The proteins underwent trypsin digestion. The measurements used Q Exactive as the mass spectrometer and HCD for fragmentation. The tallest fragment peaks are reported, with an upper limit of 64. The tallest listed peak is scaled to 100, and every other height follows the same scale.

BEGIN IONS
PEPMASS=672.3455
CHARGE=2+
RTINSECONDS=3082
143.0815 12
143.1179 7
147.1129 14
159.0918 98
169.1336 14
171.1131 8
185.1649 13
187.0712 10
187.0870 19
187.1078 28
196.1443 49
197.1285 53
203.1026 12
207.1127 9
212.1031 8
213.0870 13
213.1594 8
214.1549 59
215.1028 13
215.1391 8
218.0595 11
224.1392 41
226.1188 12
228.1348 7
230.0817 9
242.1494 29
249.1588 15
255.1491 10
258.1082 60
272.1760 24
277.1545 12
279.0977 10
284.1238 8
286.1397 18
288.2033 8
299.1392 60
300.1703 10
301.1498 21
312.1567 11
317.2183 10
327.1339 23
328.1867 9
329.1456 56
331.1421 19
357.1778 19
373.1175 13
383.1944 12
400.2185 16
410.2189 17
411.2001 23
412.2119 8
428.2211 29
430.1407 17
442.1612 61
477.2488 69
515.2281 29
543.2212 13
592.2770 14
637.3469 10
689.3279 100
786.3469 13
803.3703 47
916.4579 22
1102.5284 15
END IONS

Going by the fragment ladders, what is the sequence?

The precursor's neutral mass is 1342.676 Da, given m/z 672.3455 and charge 2+.

y series from the C-terminal end, starting value H2O + H+ (19.018):
y1 147.1129: +128.0951 = K
y3 317.2183: +170.1054 = tentatively A + V, or G + L/I, order unknown
y4 477.2488: +160.0305 = C(+57.02)
y5 592.2770: +115.0282 = D
y6 689.3279: +97.0509 = P
y7 803.3703: +114.0424 = N
y8 916.4579: +113.0876 = L/I
y9 1102.5284: +186.0705 = W
Delta mass, final y ion to intact peptide (MH+): 241.16 = tentatively L/I + Q, order unknown

From these steps alone: <gap 241.16>WLNPDC[Carbamidomethyl]<gap 170.1054>K. Mass does not tell L from I, so L stands for either.

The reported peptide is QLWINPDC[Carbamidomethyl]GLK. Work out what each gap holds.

241.16 = QL (calculated 241.143)
170.1054 = GL (calculated 170.106)
Calculated mass 1342.670 Da; observed 1342.676 Da.

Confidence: 99%
Fragment matches: 143.1179: int GL-CO, 147.1129: y1, 159.0918: imm W, 171.1131: int GL, 212.1031: int NP, 213.0870: int PD, 214.1549: a2, 218.0595: int C[Carbamidomethyl]G, 224.1392: b2-H2O, 228.1348: int IN, 242.1494: b2, 272.1760: int LW-CO, 300.1703: int LW, 317.2183: y3, 331.1421: int C[Carbamidomethyl]GL, 373.1175: int PDC[Carbamidomethyl], 410.2189: b3-H2O, 411.2001: b3-NH3, 430.1407: int PDC[Carbamidomethyl]G, 477.2488: y4, 543.2212: int PDC[Carbamidomethyl]GL, 592.2770: y5, 637.3469: b5-H2O, 689.3279: y6, 786.3469: y7-NH3, 803.3703: y7, 916.4579: y8, 1102.5284: y9